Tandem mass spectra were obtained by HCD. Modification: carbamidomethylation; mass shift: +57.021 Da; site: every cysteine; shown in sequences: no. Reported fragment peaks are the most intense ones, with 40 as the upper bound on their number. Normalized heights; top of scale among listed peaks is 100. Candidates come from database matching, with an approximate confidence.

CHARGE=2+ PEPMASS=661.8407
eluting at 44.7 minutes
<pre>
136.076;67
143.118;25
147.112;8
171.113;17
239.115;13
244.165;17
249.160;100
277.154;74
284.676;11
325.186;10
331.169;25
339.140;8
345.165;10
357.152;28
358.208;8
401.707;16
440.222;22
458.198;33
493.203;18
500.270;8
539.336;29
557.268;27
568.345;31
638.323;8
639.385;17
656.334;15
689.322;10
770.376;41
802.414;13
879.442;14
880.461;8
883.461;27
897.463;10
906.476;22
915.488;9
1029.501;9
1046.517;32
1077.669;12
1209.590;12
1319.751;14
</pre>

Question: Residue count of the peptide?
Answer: 11 amino acid residues.

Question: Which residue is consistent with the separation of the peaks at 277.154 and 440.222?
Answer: They sit 163.068 apart, and that matches tyrosine (Y) (residue mass 163.063).

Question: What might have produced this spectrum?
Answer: IYYLNVVTHSN - 99%

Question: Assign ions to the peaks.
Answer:
136.076 → imm. Y
239.115 → int TH
249.160 → a2
277.154 → b2
339.140 → y3-H2O
357.152 → y3
440.222 → b3
458.198 → y4
557.268 → y5
638.323 → y6-H2O
656.334 → y6
770.376 → y7
883.461 → y8
1029.501 → y9-NH3
1046.517 → y9
1209.590 → y10

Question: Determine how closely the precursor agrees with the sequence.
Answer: The error is +0.1 ppm relative to the theoretical m/z of 661.8406.

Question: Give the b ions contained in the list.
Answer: b2 and b3.

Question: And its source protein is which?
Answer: Probable G-protein coupled receptor 141 (GPR141, Q7Z602), residues 246 to 256.

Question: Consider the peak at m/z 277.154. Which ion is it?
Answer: The peak at m/z 277.154 is assigned to b2, which represents the first 2 residues (IY), charge 1+.